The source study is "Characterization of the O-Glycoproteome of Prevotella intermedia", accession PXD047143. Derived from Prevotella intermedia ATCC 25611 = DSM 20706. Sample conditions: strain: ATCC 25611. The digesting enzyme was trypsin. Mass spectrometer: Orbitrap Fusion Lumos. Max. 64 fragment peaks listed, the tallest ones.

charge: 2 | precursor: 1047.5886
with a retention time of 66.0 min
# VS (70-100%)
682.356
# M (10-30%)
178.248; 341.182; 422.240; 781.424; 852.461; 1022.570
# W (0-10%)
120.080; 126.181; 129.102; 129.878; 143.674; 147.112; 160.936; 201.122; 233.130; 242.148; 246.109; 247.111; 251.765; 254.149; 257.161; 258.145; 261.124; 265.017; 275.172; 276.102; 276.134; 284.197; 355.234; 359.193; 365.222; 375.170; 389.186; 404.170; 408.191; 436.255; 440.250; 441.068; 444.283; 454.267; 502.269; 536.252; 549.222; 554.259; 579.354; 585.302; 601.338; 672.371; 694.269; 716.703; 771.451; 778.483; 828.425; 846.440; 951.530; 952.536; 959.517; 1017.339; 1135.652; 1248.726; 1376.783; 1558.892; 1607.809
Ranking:
- ISASIVM[Oxidation]QLLAVAVPYFQK (almost certain, 99%)
Modified residues: oxidation on M7; Share of listed intensity explained: 78%; Backbone bonds with an ion: 14 of 18; From protein: Protein translocase subunit SecY (secY, A0A0H5B617); Residues: 84-102; Residues the ladder does not order: I1-S2, A3-S4, I5-M7
Assigned peaks: 147.112 = y1 | 275.172 = y2 | 422.240 = y3 | 585.302 = y4 | 682.356 = y5 | 781.424 = y6 | 852.461 = y7 | 951.530 = y8 | 1022.570 = y9 | 1135.652 = y10 | 1248.726 = y11 | 1376.783 = y12 | 201.122 = b2 | 359.193 = b4 | 846.440 = b8 | 959.517 = b9 | 129.102 = y1-H2O | 257.161 = y2-H2O | 258.145 = y2-NH3 | 1558.892 = y14-CH4SO | 254.149 = b3-H2O | 341.182 = b4-H2O | 454.267 = b5-H2O | 828.425 = b8-H2O | 233.130 = int. PY-CO | 242.148 = int. QL | 246.109 = int. SAS | 247.111 = int. VM[Oxidation] | 261.124 = int. PY | 276.102 = int. M[Oxidation]Q | 276.134 = int. FQ | 284.197 = int. LAV | 355.234 = int. QLL | 375.170 = int. VM[Oxidation]Q | 389.186 = int. M[Oxidation]QL | 408.191 = int. PYF | 502.269 = int. M[Oxidation]QLL | 536.252 = int. PYFQ | 120.080 = imm(F) | 952.536 = y8 M+1